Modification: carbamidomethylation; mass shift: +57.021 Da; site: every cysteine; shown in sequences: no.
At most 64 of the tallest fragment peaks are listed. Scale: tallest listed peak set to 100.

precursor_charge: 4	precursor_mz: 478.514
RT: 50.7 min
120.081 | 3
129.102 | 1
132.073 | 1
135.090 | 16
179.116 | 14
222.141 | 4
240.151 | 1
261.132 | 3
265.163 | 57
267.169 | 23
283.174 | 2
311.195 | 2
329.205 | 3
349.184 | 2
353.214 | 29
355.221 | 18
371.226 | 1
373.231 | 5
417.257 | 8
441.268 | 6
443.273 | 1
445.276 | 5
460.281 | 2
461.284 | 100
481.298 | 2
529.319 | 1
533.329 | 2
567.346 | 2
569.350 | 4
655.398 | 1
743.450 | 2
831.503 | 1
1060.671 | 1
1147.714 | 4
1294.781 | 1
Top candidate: NQASDTFSGIGKKFGLLK (60%); or none of these (40%)
Fragment annotation:
120.081 | 3 [F immonium]
129.102 | 1 [y1-H2O]
132.073 | 1 [?]
135.090 | 16 [?]
179.116 | 14 [?]
222.141 | 4 [?]
240.151 | 1 [?]
261.132 | 3 [?]
265.163 | 57 [?]
267.169 | 23 [?]
283.174 | 2 [?]
311.195 | 2 [?]
329.205 | 3 [?]
349.184 | 2 [?]
353.214 | 29 [?]
355.221 | 18 [?]
371.226 | 1 [?]
373.231 | 5 [?]
417.257 | 8 [?]
441.268 | 6 [?]
443.273 | 1 [?]
445.276 | 5 [?]
460.281 | 2 [?]
461.284 | 100 [?]
481.298 | 2 [?]
529.319 | 1 [?]
533.329 | 2 [?]
567.346 | 2 [?]
569.350 | 4 [?]
655.398 | 1 [?]
743.450 | 2 [?]
831.503 | 1 [?]
1060.671 | 1 [y10]
1147.714 | 4 [y11]
1294.781 | 1 [y12]

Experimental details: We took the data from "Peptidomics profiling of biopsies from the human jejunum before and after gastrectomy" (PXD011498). Sample origin: Homo sapiens. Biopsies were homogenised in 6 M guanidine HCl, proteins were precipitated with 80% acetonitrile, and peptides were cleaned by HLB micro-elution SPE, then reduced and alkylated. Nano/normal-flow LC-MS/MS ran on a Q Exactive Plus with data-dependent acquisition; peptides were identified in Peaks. Experimental condition: material: jejunum biopsy tissue; extract: peptides, guanidine HCl homogenate, acetonitrile precipitation, HLB solid phase extraction, reduced and alkylated. No protease digestion was performed before the peptides were measured.